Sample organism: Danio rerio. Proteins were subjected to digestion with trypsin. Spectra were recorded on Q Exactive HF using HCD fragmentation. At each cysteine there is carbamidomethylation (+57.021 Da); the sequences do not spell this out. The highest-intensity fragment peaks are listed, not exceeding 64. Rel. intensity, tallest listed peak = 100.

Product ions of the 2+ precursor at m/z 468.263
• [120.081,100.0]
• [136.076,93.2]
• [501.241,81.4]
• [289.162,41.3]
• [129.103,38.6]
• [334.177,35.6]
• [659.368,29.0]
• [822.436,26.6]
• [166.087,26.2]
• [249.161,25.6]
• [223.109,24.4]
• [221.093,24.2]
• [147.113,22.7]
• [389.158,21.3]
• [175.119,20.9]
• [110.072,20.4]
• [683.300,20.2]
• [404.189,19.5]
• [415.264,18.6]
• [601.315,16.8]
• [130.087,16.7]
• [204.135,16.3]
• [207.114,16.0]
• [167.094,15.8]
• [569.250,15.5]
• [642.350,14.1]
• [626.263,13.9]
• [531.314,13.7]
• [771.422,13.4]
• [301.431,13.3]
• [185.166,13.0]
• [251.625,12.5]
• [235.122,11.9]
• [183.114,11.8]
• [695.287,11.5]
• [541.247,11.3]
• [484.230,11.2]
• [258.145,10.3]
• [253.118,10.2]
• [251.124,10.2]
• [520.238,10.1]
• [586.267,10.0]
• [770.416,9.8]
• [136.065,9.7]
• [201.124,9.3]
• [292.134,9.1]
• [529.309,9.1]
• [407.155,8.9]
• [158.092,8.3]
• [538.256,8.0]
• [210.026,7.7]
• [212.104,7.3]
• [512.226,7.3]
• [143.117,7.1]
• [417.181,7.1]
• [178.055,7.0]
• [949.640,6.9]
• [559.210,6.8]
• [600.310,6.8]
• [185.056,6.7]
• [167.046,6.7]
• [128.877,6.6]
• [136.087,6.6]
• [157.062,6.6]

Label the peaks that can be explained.
* 147.113 = y1 +K
* 204.135 = y2 +G
* 531.314 = y5 +DLV
* 659.368 = y6 +Q
* 822.436 = y7 +Y
* 520.238 = b4
* 129.103 = y1-H2O
* 130.087 = y1-NH3
* 642.350 = y6-NH3
* 249.161 = a2
* 407.155 = int YQD
* 136.076 = Y immonium

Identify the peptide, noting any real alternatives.
IYQDLVGK
Estimated confidence: firm

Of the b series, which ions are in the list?
b4.

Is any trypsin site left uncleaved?
The peptide contains none.

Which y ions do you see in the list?
y1, y2, y5, y6 and y7.

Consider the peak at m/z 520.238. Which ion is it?
The ion observed at m/z 520.238 is b4. It represents the first 4 residues (IYQD), charge 1+.